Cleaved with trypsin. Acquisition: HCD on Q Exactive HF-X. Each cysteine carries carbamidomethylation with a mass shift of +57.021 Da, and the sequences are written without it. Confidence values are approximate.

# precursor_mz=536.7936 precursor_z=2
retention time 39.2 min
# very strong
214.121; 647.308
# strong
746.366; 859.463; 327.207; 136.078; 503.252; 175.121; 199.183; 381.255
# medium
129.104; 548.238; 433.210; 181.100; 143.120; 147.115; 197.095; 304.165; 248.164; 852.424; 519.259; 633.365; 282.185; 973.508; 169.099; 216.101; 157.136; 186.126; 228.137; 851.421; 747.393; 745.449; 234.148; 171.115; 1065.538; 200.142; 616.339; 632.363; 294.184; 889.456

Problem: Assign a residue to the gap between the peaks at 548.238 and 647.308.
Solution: The interval measures 99.070 and matches valine (V), residue mass 99.068.

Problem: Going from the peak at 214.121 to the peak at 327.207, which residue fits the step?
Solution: The step is 113.086; leucine or isoleucine (L/I) has residue mass 113.084 and matches it.

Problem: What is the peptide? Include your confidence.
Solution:
1) VNLVVDEER	99%

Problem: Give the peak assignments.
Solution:
mz,ion
175.121,y1
304.165,y2
433.210,y3
548.238,y4
647.308,y5
859.463,y7
973.508,y8
214.121,b2
327.207,b3
197.095,b2-NH3
186.126,a2
200.142,int. NL-CO
228.137,int. NL